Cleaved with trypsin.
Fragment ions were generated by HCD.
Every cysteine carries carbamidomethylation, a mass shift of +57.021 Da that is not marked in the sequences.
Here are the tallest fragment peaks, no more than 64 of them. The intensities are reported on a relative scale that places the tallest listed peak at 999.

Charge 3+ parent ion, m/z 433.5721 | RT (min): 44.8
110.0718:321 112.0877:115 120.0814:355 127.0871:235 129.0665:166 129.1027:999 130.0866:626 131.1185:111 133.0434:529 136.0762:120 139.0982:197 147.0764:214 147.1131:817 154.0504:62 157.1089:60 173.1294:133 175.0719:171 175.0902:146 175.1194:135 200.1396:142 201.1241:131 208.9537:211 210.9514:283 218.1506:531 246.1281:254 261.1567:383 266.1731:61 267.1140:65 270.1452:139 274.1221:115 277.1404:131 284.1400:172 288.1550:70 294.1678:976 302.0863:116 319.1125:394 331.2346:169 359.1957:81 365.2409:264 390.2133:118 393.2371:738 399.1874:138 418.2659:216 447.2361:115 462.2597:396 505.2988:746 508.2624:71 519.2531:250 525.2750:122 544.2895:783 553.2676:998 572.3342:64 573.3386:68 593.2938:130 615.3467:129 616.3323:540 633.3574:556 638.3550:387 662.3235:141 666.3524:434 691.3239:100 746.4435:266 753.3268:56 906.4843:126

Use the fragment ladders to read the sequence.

The 3+ precursor at m/z 433.5721 corresponds to a neutral mass of 1297.694 Da.

The y series is read from the C-terminus and starts from water plus a proton (19.018):
y1 147.1131: +128.0953 = K
y2 218.1506: +71.0375 = A
y3 331.2346: +113.0840 = L/I
y4 418.2659: +87.0313 = S
y5 505.2988: +87.0329 = S
y6 633.3574: +128.0586 = Q
y7 746.4435: +113.0861 = L/I
End of the y ladder to MH+: 552.26 = a gap, left open

b ladder, read from the N-terminal end, beginning with a proton (1.007):
b2 294.1678: +293.1605 = a gap that could be H + R
b3 393.2371: +99.0693 = V
b4 553.2676: +160.0305 = C(+57.02)
b5 666.3524: +113.0848 = L/I

Partial sequence: [293.1605]VCLQSSLAK. L = Leu or Ile.

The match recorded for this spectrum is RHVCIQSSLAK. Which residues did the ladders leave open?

RH accounts for the 293.1605 gap (calc. 293.160).
Total: 1297.692 Da calculated, 1297.694 Da from the precursor.

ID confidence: almost certain
Fragment matches: {"110.0718": "imm(H)", "112.0877": "imm(R-NH3)", "129.1027": "y1-H2O", "130.0866": "y1-NH3", "133.0434": "imm(C(cam))", "147.0764": "internal SS-CO", "147.1131": "y1", "175.0719": "internal SS", "200.1396": "y2-H2O", "201.1241": "y2-NH3", "218.1506": "y2", "246.1281": "internal CI-CO", "266.1731": "a2", "270.1452": "internal SSL-H2O", "274.1221": "internal CI", "277.1404": "b4²⁺", "288.1550": "internal SSL", "294.1678": "b2", "331.2346": "y3", "359.1957": "internal SSLA", "365.2409": "a3", "393.2371": "b3", "418.2659": "y4", "505.2988": "y5", "525.2750": "a4", "553.2676": "b4", "615.3467": "y6-H2O", "616.3323": "y6-NH3", "633.3574": "y6", "638.3550": "a5", "666.3524": "b5", "746.4435": "y7"}